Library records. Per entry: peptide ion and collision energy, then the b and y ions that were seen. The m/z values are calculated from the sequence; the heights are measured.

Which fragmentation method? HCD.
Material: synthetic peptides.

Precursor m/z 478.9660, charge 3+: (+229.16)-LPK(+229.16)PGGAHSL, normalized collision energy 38
  110.071,0.82 Imm-H
  132.102,0.06 y1
  219.134,0.10 y2
  343.254,0.19 b1
  356.193,0.04 y3
  399.286,0.19 b3 2+
  476.323,0.04 b5 2+
  504.834,0.37 b6 2+
  540.352,1.00 b7 2+
  546.822,0.03 y9 2+
  608.882,0.04 b8 2+
  638.326,0.02 y7

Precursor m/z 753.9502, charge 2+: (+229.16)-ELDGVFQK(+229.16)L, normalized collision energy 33
  359.213,0.42 b1
  472.297,0.20 b2
  489.360,0.20 y2
  587.324,1.00 b3
  617.418,0.16 y3
  644.345,0.11 b4
  688.403,0.47 b8 2+
  743.414,0.28 b5
  764.487,0.32 y4
  863.555,0.03 y5
  890.482,0.10 b6
  920.577,0.59 y6
  1018.541,0.10 b7
  1035.604,0.15 y7
  1148.688,0.13 y8

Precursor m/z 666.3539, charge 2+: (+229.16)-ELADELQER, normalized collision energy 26
  175.119,0.46 y1
  304.162,0.04 y2
  359.213,0.30 b1
  432.220,0.03 y3
  472.297,0.14 b2
  543.334,0.11 b3
  545.304,0.31 y4
  658.361,1.00 b4
  674.347,0.95 y5
  787.404,0.50 b5
  789.374,0.09 y6
  860.411,0.16 y7
  900.488,0.28 b6
  973.495,0.28 y8
  1028.546,0.19 b7
  1157.589,0.30 b8

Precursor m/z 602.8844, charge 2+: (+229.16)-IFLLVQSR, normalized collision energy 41
  175.119,0.34 y1
  262.151,0.09 y2
  343.254,0.34 b1
  390.210,0.07 y3
  489.278,0.09 y4
  490.323,0.41 b2
  602.362,0.15 y5
  603.407,1.00 b3
  715.446,0.14 y6
  716.491,0.61 b4
  815.559,0.15 b5
  862.515,0.42 y7
  943.618,0.03 b6

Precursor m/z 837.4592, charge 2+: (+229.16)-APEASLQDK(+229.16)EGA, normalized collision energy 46
  301.207,1.00 b1
  398.260,0.07 b2
  527.303,0.30 b3
  598.340,0.17 b4
  633.377,0.35 y4
  685.372,0.18 b5
  748.404,0.10 y5
  798.456,0.03 b6
  876.462,0.04 y6
  926.514,0.02 b7
  989.547,0.02 y7
  1041.541,0.05 b8
  1076.578,0.02 y8
  1147.616,0.01 y9
  1373.711,0.02 y11

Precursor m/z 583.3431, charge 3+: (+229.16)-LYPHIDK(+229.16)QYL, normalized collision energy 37
  132.102,0.02 y1
  295.165,0.02 y2
  343.254,0.18 b1
  370.718,0.44 b4 2+
  427.260,0.04 b5 2+
  484.774,0.21 b6 2+
  506.318,1.00 b2
  573.329,0.06 y7 2+
  603.370,0.21 b3
  621.856,0.04 y8 2+
  663.403,0.05 b7 2+
  703.388,0.02 y9 2+
  727.432,0.02 b8 2+
  740.429,0.16 b4
  780.482,0.14 y4
  853.513,0.01 b5
  895.509,0.26 y5
  968.540,0.02 b6
  1008.593,0.16 y6
  1145.652,0.03 y7
  1242.704,0.01 y8

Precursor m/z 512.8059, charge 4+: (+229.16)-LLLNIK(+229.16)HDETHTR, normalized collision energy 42
  175.119,0.40 y1
  207.116,0.06 y3 2+
  257.640,0.02 y4 2+
  276.167,0.15 y2
  343.254,0.63 b1
  379.675,0.02 y6 2+
  413.226,0.17 y3
  418.225,0.03 y8 3+
  430.960,0.03 b7 3+
  448.204,0.13 y7 2+
  455.919,0.02 y9 3+
  456.338,1.00 b2
  469.303,0.09 b8 3+
  514.273,0.27 y4
  569.422,0.51 b3
  577.407,0.54 b6 2+
  626.833,0.21 y8 2+
  643.316,0.34 y5
  645.937,0.02 b7 2+
  683.465,0.54 b4
  703.450,0.04 b8 2+
  740.397,0.07 y10 2+
  758.343,0.36 y6
  796.549,0.07 b5
  796.939,0.04 y11 2+
  895.402,0.19 y7

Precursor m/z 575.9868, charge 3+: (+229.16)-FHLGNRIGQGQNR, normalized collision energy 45
  175.119,1.00 y1
  257.652,0.16 b2 2+
  289.162,0.09 y2
  314.194,0.04 b3 2+
  342.705,0.07 b4 2+
  377.239,0.58 b1
  399.727,0.09 b5 2+
  474.242,0.15 y4
  477.777,0.11 b6 2+
  514.298,0.84 b2
  521.779,0.03 y9 2+
  550.289,0.08 y10 2+
  562.830,0.04 b8 2+
  602.300,0.08 y5
  606.831,0.10 y11 2+
  626.859,0.06 b9 2+
  627.382,0.16 b3
  655.370,0.05 b10 2+
  659.322,0.58 y6
  675.361,0.06 y12 2+
  684.403,0.05 b4
  772.406,0.34 y7
  798.446,0.12 b5

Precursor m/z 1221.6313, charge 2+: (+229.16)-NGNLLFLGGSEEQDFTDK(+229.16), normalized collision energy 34
  344.213,0.21 b1
  376.276,1.00 y1
  401.235,0.08 b2
  491.303,0.17 y2
  515.278,0.37 b3
  592.350,0.17 y3
  628.362,0.46 b4
  739.419,0.42 y4
  741.446,0.69 b5
  854.446,0.11 y5
  888.514,0.56 b6
  982.504,0.06 y6
  1001.598,0.24 b7
  1058.620,0.10 b8
  1111.547,0.08 y7
  1331.716,0.05 b11
  1384.643,0.05 y10
  1441.664,0.24 y11
  1554.749,0.07 y12
  1703.844,0.09 b14

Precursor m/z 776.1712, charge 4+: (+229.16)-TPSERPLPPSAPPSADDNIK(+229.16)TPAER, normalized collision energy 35
  175.119,0.44 y1
  331.218,0.44 b1
  400.727,0.33 b5 2+
  472.251,0.22 y4
  505.795,0.22 b7 2+
  579.346,1.00 y8 2+
  580.642,0.11 y14 3+
  636.859,0.67 y9 2+
  646.364,0.11 b10 2+
  681.883,0.44 b11 2+
  698.034,0.22 y18 3+
  821.934,0.11 y13 2+
  822.451,0.11 b14 2+
  843.795,0.11 b20 3+
  870.460,0.44 y14 2+
  877.478,0.11 b21 3+
  915.483,0.33 b16 2+
  924.489,0.44 y24 3+
  972.997,0.44 b17 2+
  976.522,0.22 b24 3+
  998.021,0.22 y17 2+
  1046.547,0.44 y18 2+

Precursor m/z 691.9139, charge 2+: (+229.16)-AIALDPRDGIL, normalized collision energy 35
  301.207,0.11 b1
  414.291,0.09 b2
  485.328,0.08 b3
  598.413,0.05 b4
  670.388,1.00 y6
  713.440,0.67 b5